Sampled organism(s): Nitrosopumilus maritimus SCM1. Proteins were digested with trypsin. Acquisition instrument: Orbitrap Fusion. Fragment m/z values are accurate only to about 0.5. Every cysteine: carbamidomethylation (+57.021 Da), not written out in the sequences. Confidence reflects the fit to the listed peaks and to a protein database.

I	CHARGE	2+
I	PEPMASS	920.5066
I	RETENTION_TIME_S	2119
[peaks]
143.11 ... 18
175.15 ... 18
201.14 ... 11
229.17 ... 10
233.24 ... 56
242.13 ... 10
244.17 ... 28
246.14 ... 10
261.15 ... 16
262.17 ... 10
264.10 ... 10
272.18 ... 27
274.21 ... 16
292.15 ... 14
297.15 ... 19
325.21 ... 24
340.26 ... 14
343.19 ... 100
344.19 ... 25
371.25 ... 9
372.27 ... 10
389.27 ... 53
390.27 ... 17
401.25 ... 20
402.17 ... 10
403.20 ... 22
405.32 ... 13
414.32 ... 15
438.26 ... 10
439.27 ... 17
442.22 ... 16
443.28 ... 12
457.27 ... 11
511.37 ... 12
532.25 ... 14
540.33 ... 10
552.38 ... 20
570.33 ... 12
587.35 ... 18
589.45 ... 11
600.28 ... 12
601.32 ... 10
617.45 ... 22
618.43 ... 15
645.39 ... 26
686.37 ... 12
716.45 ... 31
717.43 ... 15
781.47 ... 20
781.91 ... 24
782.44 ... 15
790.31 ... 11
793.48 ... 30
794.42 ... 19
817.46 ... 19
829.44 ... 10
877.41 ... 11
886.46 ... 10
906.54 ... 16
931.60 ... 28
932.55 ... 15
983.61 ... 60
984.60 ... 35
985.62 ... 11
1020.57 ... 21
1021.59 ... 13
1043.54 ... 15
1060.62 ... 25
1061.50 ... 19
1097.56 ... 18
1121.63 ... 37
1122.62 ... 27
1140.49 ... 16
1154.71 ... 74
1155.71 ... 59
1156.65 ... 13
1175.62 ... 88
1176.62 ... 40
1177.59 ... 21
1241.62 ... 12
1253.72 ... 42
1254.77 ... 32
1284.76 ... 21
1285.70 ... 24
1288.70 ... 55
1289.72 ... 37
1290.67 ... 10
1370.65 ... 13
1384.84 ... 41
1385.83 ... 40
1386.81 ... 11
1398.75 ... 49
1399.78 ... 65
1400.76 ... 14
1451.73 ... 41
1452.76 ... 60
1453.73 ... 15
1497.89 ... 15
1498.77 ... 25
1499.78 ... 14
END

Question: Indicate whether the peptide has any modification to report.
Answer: Negative.

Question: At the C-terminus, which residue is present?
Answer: K, lysine.

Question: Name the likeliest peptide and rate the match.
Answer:
#1 ENVIMVGNPAVVSLNGVK	confident

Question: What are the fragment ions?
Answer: 246.14 (y2); 617.45 (y6); 716.45 (y7); 886.46 (y9); 983.61 (y10); 1097.56 (y11); 1154.71 (y12); 1253.72 (y13); 1384.84 (y14); 1497.89 (y15); 244.17 (b2); 343.19 (b3); 587.35 (b5); 686.37 (b6); 229.17 (y2-NH3); 325.21 (b3-H2O); 438.26 (b4-H2O); 439.27 (b4-NH3); 570.33 (b5-NH3); 829.44 (a8); 717.43 (y7 iso1); 984.60 (y10 iso1); 1155.71 (y12 iso1); 1254.77 (y13 iso1); 1385.83 (y14 iso1)

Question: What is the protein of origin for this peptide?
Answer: DNA polymerase II small subunit (polB, A9A4Z3), residues 332 to 349.

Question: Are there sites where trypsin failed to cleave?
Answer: None were missed.

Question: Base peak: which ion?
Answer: m/z 343.19 represents b3, namely the first 3 residues (ENV), charge 1+.

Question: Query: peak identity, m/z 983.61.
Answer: Identity of m/z 983.61: y10 - the last 10 residues (PAVVSLNGVK), charge 1+.